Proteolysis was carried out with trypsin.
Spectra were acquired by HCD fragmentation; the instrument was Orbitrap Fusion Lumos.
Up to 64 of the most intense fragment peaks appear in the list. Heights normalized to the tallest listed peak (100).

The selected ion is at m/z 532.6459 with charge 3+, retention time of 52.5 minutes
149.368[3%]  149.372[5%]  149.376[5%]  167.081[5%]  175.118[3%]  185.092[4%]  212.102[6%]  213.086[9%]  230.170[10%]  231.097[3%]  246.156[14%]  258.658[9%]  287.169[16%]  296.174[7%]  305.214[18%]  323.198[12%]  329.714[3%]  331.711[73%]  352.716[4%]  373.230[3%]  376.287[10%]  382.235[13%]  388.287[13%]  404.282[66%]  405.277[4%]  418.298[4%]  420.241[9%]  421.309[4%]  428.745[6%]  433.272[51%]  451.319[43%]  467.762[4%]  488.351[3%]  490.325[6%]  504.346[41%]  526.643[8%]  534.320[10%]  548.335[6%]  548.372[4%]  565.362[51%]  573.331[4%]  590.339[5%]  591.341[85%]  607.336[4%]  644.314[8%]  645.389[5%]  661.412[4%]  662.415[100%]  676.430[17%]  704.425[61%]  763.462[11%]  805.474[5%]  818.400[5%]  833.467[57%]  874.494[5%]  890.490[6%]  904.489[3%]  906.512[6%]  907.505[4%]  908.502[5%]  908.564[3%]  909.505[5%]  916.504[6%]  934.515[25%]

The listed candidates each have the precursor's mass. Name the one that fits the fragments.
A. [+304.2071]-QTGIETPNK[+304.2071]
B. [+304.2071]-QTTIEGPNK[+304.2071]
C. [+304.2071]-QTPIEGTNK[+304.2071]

Pick A, [+304.2071]-QTGIETPNK[+304.2071].

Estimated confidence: 0.99
Fragment annotation: 451.32 y1 +K[+304.2071] | 565.36 y2 +N | 662.42 y3 +P | 331.71 y3++ | 763.46 y4 +T | 382.24 y4++ | 433.27 b1 +[+304.2071]-Q | 534.32 b2 +T | 591.34 b3 +G | 704.43 b4 +I | 833.47 b5 +E | 934.52 b6 +T | 548.34 y2-NH3 | 645.39 y3-NH3 | 323.20 y3-NH3++ | 373.23 y4-H2O++ | 874.49 y5-H2O | 573.33 b3-H2O | 916.50 b6-H2O | 405.28 a1 | 676.43 a4 | 805.47 a5 | 526.64 precursor-H2O+++ | 212.10 internal PN | 213.09 internal ET-H2O | 231.10 internal ET | 305.21 whole tag